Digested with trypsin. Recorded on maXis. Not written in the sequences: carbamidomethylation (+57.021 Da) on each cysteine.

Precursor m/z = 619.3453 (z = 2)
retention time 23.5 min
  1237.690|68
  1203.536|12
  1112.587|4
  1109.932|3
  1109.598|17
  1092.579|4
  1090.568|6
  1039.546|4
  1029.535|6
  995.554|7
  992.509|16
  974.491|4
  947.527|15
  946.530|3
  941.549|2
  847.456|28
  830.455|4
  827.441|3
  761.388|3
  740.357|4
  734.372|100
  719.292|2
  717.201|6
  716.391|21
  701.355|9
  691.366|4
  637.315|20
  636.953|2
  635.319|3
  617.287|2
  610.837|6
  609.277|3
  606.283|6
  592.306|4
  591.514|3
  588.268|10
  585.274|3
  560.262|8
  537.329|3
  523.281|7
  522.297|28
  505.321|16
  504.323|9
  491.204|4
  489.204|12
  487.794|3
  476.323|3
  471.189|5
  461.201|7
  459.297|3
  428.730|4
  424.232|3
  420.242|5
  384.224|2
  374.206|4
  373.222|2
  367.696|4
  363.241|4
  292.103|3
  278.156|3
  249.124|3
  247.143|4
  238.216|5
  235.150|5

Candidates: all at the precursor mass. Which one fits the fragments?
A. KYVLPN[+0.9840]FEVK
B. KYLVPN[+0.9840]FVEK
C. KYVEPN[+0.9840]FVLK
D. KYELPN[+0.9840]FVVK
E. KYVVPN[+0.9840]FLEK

A, i.e. KYVLPN[+0.9840]FEVK. Match counts for b and y ions: 11 for A, 8 for B, 4 for C, 3 for D and 4 for E.

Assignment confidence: 0.99
Matched peaks: 734.372 is y6 | 1237.690 is precursor | 522.297 is y4 | 847.456 is y7 | 716.391 is b6 | 637.315 is y5 | 1109.598 is y9 | 992.509 is b8 | 588.268 is int(PN[+0.9840]FEV) | 504.323 is b4 | 610.837 is precursor-17^2 | 374.206 is b3-17 | 363.241 is a3 | 974.491 is b8-18 | 1092.579 is y9-17 | 367.696 is y6^2 | 946.530 is y8 | 424.232 is y7^2 | 476.323 is a4 | 373.222 is b3-18